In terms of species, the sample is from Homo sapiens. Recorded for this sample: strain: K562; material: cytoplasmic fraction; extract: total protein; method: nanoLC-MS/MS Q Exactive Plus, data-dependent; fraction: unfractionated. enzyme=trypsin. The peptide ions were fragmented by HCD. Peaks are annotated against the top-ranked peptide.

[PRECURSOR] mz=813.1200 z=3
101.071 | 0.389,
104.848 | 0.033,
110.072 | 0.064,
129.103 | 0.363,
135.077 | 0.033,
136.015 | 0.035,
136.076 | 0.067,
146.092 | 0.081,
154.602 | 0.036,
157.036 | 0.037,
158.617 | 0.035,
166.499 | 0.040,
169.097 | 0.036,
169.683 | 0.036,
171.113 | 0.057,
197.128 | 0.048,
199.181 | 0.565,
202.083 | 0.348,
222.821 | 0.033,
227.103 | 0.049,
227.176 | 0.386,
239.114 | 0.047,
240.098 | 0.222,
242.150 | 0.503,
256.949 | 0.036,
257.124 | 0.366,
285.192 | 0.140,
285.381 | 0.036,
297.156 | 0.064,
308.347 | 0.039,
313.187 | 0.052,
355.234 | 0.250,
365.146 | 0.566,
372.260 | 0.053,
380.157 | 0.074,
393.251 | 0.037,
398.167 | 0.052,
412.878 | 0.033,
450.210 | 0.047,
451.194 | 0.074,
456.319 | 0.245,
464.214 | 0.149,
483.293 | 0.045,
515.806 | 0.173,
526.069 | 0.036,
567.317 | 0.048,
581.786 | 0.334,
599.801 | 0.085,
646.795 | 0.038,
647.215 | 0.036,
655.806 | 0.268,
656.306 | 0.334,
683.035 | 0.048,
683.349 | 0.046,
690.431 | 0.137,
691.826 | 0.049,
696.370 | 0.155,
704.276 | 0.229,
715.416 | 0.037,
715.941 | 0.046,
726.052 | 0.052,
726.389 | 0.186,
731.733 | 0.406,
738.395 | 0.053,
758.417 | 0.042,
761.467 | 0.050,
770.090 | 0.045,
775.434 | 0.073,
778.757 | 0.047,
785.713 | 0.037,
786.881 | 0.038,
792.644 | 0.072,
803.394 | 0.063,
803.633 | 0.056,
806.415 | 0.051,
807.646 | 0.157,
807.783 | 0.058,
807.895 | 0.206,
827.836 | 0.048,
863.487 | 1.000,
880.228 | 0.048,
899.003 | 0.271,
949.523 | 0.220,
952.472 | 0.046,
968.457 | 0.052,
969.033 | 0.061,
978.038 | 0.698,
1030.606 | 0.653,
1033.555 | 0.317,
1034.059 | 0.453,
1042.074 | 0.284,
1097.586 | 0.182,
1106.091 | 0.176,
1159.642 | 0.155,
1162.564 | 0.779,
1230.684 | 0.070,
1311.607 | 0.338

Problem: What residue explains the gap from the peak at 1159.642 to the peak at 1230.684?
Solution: Observed difference: 71.042. Matching residue: alanine (A). Residue mass: 71.037.

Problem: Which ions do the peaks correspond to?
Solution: 456.32 (y4), 690.43 (y6 +PH), 761.47 (y7 +A), 1030.61 (y10 +PTA), 515.81 (y10++), 1159.64 (y11 +E), 1230.68 (y12 +A), 715.42 (y14++ +AK), 863.49 (y17++ +PAQ), 899.00 (y18++ +A), 949.52 (y19++ +T), 978.04 (y20++ +G), 1042.07 (y21++ +Q), 1106.09 (y22++ +Q), 775.43 (y23+++ +L), 227.18 (b2 +LL), 355.23 (b3 +Q), 483.29 (b4 +Q), 129.10 (y1-H2O), 969.03 (y20-H2O++), 1033.56 (y21-NH3++), 1097.59 (y22-NH3++), 199.18 (a2), 297.16 (int PAQ), 101.07 (Imm-Q), 110.07 (Imm-H), 1034.06 (y21-NH3++ isotope)

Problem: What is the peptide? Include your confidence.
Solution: LLQQGTAPAQAKAEPTAAPHPVLK (confidence 0.90)